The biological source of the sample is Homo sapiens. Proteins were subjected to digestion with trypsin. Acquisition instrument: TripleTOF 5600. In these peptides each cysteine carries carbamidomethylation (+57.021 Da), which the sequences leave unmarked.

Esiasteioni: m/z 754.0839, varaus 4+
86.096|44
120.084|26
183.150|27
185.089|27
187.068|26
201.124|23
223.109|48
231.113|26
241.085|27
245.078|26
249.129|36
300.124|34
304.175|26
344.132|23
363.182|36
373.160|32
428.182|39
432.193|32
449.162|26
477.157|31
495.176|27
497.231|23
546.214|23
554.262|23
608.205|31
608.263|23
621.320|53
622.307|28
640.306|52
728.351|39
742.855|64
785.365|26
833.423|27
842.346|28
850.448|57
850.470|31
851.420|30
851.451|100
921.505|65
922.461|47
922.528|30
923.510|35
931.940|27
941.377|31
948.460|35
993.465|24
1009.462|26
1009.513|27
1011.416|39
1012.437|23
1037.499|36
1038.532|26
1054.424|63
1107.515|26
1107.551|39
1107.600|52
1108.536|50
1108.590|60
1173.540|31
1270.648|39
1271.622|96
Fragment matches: 640.31 (y5), 850.45 (y7), 921.51 (y8), 1107.55 (y9), 1270.65 (y10), 495.18 (b4), 1054.42 (b9), 622.31 (y5-H2O), 833.42 (y7-NH3), 477.16 (b4-H2O), 608.21 (b5-H2O), 223.11 (a2), 300.12 (internal PSD), 428.18 (internal PSDQ), 86.10 (immonium L/I)
Possible peptides:
* SYEDMIGEEVPSDQYYWAPLAQHER: 90%
Chemical formula: C134H189N33O45S | Calculated mass: 3012.3236 Da | Explained intensity: 28% | Bonds covered: 7 of 24 | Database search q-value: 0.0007 | Organism: Homo sapiens | Residues the ladder does not order: S1-D4, M5-E9, V10-Y15, P19-L20, A21-R25